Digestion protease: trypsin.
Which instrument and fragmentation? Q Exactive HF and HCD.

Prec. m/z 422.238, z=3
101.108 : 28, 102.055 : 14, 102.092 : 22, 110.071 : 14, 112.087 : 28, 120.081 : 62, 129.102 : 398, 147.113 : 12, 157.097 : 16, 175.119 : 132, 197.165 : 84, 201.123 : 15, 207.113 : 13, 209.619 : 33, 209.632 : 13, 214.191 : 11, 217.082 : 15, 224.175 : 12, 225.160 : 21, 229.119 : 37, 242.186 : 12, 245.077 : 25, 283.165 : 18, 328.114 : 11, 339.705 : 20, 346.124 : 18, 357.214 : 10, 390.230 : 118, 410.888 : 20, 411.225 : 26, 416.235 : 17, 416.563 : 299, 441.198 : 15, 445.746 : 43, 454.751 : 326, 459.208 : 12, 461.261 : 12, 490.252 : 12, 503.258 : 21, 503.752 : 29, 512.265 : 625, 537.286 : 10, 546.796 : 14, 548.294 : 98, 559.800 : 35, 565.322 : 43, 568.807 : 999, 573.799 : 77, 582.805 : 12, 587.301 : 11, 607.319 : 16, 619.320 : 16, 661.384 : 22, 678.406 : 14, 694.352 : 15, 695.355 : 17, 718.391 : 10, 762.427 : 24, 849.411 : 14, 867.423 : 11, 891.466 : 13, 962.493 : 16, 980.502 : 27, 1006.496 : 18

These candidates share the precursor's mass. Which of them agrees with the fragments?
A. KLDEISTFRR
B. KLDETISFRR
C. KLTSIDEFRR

Option B: KLDETISFRR. Matching the b and y ions to the spectrum gives 7 for A, 12 for B and 5 for C.

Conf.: 99%
Fragment matches: y9 2+ at 568.807 | y8 2+ at 512.265 | y7 2+ at 454.751 | parent-NH3 3+ at 416.563 | y1 at 175.119 | y6 2+ at 390.230 | y4-NH3 at 548.294 | imm F at 120.081 | y7-H2O 2+ at 445.746 | y4 at 565.322 | internal-LD at 229.119 | y9-H2O 2+ at 559.800 | y8-NH3 2+ at 503.752 | imm R-NH3 at 112.087 | a1 at 101.108 | internal-DE at 245.077 | y6-NH3 at 762.427 | y5-NH3 at 661.384 | y8-H2O 2+ at 503.258 | b2-NH3 at 225.160 | y5 2+ at 339.705 | y4 2+ at 283.165 | y8-NH3 at 1006.496 | internal-DET at 346.124 | parent-H2O 3+ at 416.235 | internal-IS at 201.123 | internal-DE-CO at 217.082 | imm E at 102.055 | y5 at 678.406 | y7-NH3 at 891.466 | b2 at 242.186 | b2-H2O at 224.175 | y3-NH3 at 461.261 | internal-LDET at 459.208 | a2 at 214.191 | b5 at 587.301 | internal-DET-H2O at 328.114 | b3 at 357.214 | b9-NH3 2+ at 537.286